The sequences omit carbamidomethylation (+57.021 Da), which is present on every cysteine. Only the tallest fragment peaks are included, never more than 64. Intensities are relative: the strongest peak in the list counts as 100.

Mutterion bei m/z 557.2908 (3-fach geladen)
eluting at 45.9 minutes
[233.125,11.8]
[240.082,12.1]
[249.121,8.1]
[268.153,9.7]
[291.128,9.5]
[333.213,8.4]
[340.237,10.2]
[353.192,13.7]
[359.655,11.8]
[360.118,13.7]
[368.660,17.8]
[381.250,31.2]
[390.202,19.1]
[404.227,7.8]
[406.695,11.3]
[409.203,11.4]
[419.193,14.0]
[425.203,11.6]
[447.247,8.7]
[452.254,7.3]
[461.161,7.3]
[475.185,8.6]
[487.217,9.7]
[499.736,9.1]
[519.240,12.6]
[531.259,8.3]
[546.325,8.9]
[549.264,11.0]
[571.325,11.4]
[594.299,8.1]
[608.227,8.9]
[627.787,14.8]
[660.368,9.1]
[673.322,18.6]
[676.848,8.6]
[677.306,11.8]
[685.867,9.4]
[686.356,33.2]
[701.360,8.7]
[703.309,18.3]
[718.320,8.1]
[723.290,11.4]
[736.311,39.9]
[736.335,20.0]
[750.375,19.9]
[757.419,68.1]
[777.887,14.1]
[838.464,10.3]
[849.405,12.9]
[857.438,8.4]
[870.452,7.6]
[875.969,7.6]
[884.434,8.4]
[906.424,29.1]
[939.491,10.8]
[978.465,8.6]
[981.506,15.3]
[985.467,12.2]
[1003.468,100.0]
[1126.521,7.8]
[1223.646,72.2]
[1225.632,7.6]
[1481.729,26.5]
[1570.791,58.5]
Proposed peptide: VAEFLESHPNVNSVK, confident, 99%
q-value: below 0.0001 | Protein's organism: Flavobacterium johnsoniae | Neutral mass: 1668.851 Da | Order not shown by the fragments: L5-E6, S7-H8, S13-K15
Assignments:
[233.125,11.8] <unassigned>
[240.082,12.1] <unassigned>
[249.121,8.1] <unassigned>
[268.153,9.7] <unassigned>
[291.128,9.5] <unassigned>
[333.213,8.4] <y3>
[340.237,10.2] <unassigned>
[353.192,13.7] <unassigned>
[359.655,11.8] <unassigned>
[360.118,13.7] <unassigned>
[368.660,17.8] <unassigned>
[381.250,31.2] <unassigned>
[390.202,19.1] <int(EFL)>
[404.227,7.8] <unassigned>
[406.695,11.3] <unassigned>
[409.203,11.4] <unassigned>
[419.193,14.0] <unassigned>
[425.203,11.6] <unassigned>
[447.247,8.7] <y4>
[452.254,7.3] <unassigned>
[461.161,7.3] <unassigned>
[475.185,8.6] <unassigned>
[487.217,9.7] <unassigned>
[499.736,9.1] <unassigned>
[519.240,12.6] <unassigned>
[531.259,8.3] <unassigned>
[546.325,8.9] <y5>
[549.264,11.0] <unassigned>
[571.325,11.4] <unassigned>
[594.299,8.1] <unassigned>
[608.227,8.9] <unassigned>
[627.787,14.8] <unassigned>
[660.368,9.1] <y6>
[673.322,18.6] <unassigned>
[676.848,8.6] <y12-H2O^2>
[677.306,11.8] <unassigned>
[685.867,9.4] <y12^2>
[686.356,33.2] <unassigned>
[701.360,8.7] <unassigned>
[703.309,18.3] <unassigned>
[718.320,8.1] <unassigned>
[723.290,11.4] <unassigned>
[736.311,39.9] <unassigned>
[736.335,20.0] <unassigned>
[750.375,19.9] <y13^2>
[757.419,68.1] <y7>
[777.887,14.1] <unassigned>
[838.464,10.3] <unassigned>
[849.405,12.9] <unassigned>
[857.438,8.4] <unassigned>
[870.452,7.6] <unassigned>
[875.969,7.6] <unassigned>
[884.434,8.4] <unassigned>
[906.424,29.1] <unassigned>
[939.491,10.8] <unassigned>
[978.465,8.6] <unassigned>
[981.506,15.3] <y9>
[985.467,12.2] <unassigned>
[1003.468,100.0] <unassigned>
[1126.521,7.8] <unassigned>
[1223.646,72.2] <y11>
[1225.632,7.6] <unassigned>
[1481.729,26.5] <y13-H2O>
[1570.791,58.5] <y14>

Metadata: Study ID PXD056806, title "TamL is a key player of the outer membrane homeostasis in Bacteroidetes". The sample was taken from Flavobacterium johnsoniae. Sample details: medium: CYE medium. The proteins underwent trypsin digestion. Measurements were performed with timsTOF Pro as the instrument.